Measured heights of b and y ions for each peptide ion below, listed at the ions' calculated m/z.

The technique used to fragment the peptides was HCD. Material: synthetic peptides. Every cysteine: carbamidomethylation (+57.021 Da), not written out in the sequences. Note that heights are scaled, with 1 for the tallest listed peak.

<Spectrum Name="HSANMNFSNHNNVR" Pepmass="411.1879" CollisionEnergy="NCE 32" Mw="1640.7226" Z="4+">
<Mz>175.119 225.098 274.187 296.135 320.170 377.191 388.230 410.178 420.707 494.241 502.273 541.219 551.263 639.332 655.262 684.779 753.375 840.407</Mz>
<rel>0.44 0.53 0.13 0.23 0.50 0.19 0.17 1.00 0.33 0.43 0.73 0.25 0.11 0.40 0.09 0.05 0.22 0.23</rel>
<assignment>"y(1)" "b(2)" "y(2)" "b(3)" "y(5)(2+)" "y(6)(2+)" "y(3)" "b(4)" "y(7)(2+)" "y(8)(2+)" "y(4)" "b(5)" "y(9)(2+)" "y(5)" "b(6)" "b(12)(2+)" "y(6)" "y(7)"</assignment>
</Spectrum>

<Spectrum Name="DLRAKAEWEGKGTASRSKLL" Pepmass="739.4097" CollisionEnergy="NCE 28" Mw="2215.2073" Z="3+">
<Mz>132.102 245.186 485.759 530.827 550.280 559.338 578.791 642.838 671.349 703.446 716.899 721.873 757.392 774.483 784.431 875.531 878.958 932.552 970.510 986.522 1099.553 1117.669 1156.575</Mz>
<rel>0.10 0.13 0.10 0.19 0.16 0.39 0.10 0.90 0.26 0.13 0.26 0.16 0.13 0.16 0.35 0.19 0.10 1.00 0.16 0.29 0.32 0.19 0.13</rel>
<assignment>"y(1)" "y(2)" "b(8)(2+)" "y(10)(2+)" "b(9)(2+)" "y(11)(2+)" "b(10)(2+)" "b(11)(2+)" "b(12)(2+)" "y(6)" "y(13)(2+)" "b(13)(2+)" "b(14)(2+)" "y(7)" "b(7)" "y(8)" "b(16)(2+)" "y(9)" "b(8)" "b(18)(2+)" "b(9)" "y(11)" "b(10)"</assignment>
</Spectrum>

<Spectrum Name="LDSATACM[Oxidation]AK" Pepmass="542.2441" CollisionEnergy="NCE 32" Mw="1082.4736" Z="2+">
<Mz>147.113 218.150 229.118 316.150 365.185 387.187 525.216 596.253 697.301 768.338 855.370 970.397</Mz>
<rel>0.07 0.07 0.89 0.27 0.12 0.12 0.42 0.50 0.98 0.33 1.00 0.55</rel>
<assignment>"y(1)" "y(2)" "b(2)" "b(3)" "y(3)" "b(4)" "y(4)" "y(5)" "y(6)" "y(7)" "y(8)" "y(9)"</assignment>
</Spectrum>

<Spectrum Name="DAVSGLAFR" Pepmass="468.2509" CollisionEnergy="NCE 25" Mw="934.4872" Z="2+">
<Mz>175.119 187.071 286.140 322.187 325.685 373.172 375.219 393.224 506.309 563.330 650.362 749.430</Mz>
<rel>0.02 0.49 0.20 0.04 0.01 0.06 0.09 0.11 0.05 0.31 1.00 0.17</rel>
<assignment>"y(1)" "b(2)" "b(3)" "y(2)" "y(6)(2+)" "b(4)" "y(7)(2+)" "y(3)" "y(4)" "y(5)" "y(6)" "y(7)"</assignment>
</Spectrum>

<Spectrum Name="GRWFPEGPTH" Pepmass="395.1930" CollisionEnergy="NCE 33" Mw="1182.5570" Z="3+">
<Mz>156.077 177.592 206.103 214.130 257.124 274.142 319.151 322.669 354.177 400.209 411.199 540.241 547.278 637.294 773.373</Mz>
<rel>1.00 0.04 0.01 0.33 0.13 0.01 0.09 0.02 0.14 0.22 0.44 0.14 0.74 0.12 0.01</rel>
<assignment>"y(1)" "y(3)(2+)" "y(4)(2+)" "b(2)" "y(2)" "b(4)(2+)" "y(6)(2+)" "b(5)(2+)" "y(3)" "b(3)" "y(4)" "y(5)" "b(4)" "y(6)" "b(6)"</assignment>
</Spectrum>

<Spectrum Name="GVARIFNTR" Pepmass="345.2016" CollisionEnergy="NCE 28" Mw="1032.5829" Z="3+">
<Mz>157.097 175.119 276.167 384.235 390.210 403.735 430.243 439.254 488.788 537.278 650.362</Mz>
<rel>0.03 0.03 0.01 0.02 0.04 0.03 0.02 1.00 0.01 0.04 0.04</rel>
<assignment>"b(2)" "y(1)" "y(2)" "b(4)" "y(3)" "y(6)(2+)" "b(8)(2+)" "y(7)(2+)" "y(8)(2+)" "y(4)" "y(5)"</assignment>
</Spectrum>

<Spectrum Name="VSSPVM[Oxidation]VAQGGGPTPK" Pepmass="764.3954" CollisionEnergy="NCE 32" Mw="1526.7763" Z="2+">
<Mz>147.113 187.108 244.166 371.193 442.266 470.261 499.287 529.769 556.309 579.303 613.330 617.296 627.829 671.345 714.861 716.365 741.389 787.402 812.426 911.495 1058.530 1157.598 1254.651 1341.683</Mz>
<rel>0.02 0.03 0.31 0.06 0.05 0.04 0.08 0.08 0.08 0.05 0.34 0.05 1.00 0.45 0.02 0.02 0.27 0.02 0.79 0.49 0.50 0.10 0.12 0.03</rel>
<assignment>"y(1)" "b(2)" "y(2)" "b(4)" "y(4)" "b(5)" "y(5)" "y(11)(2+)" "y(6)" "y(12)(2+)" "y(7)" "b(6)" "y(13)(2+)" "y(14)(2+)" "y(15)(2+)" "b(7)" "y(8)" "b(8)" "y(9)" "y(10)" "y(11)" "y(12)" "y(13)" "y(14)"</assignment>
</Spectrum>

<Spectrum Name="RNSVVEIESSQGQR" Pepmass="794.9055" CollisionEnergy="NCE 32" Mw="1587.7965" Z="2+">
<Mz>175.119 271.151 358.183 360.199 399.727 457.252 556.320 662.322 685.363 791.364 798.447 904.448 927.489 1014.521 1033.491 1101.553 1132.559 1229.612 1231.628 1286.634 1318.660 1414.692 1432.703</Mz>
<rel>0.94 0.22 0.10 0.21 0.10 0.23 0.37 0.96 0.92 0.25 0.39 0.78 1.00 0.24 0.43 0.19 0.35 0.36 0.28 0.17 0.40 0.41 0.75</rel>
<assignment>"y(1)" "b(2)" "b(3)" "y(3)" "b(7)(2+)" "b(4)" "b(5)" "y(6)" "b(6)" "y(7)" "b(7)" "y(8)" "b(8)" "b(9)" "y(9)" "b(10)" "y(10)" "b(11)" "y(11)" "b(12)" "y(12)" "b(13)" "y(13)"</assignment>
</Spectrum>

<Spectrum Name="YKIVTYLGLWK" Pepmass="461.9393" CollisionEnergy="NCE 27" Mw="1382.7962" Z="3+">
<Mz>147.113 252.152 292.166 303.186 308.694 333.192 384.718 390.226 405.250 446.276 503.298 605.366 610.874 616.382 768.429 779.445 880.493 881.513</Mz>
<rel>0.06 0.01 0.05 0.02 0.09 0.26 0.03 0.02 0.04 0.06 1.00 0.14 0.01 0.37 0.26 0.10 0.03 0.01</rel>
<assignment>"y(1)" "y(4)(2+)" "b(2)" "b(5)(2+)" "y(5)(2+)" "y(2)" "b(6)(2+)" "y(6)(2+)" "b(3)" "y(3)" "y(4)" "b(5)" "y(10)(2+)" "y(5)" "b(6)" "y(6)" "y(7)" "b(7)"</assignment>
</Spectrum>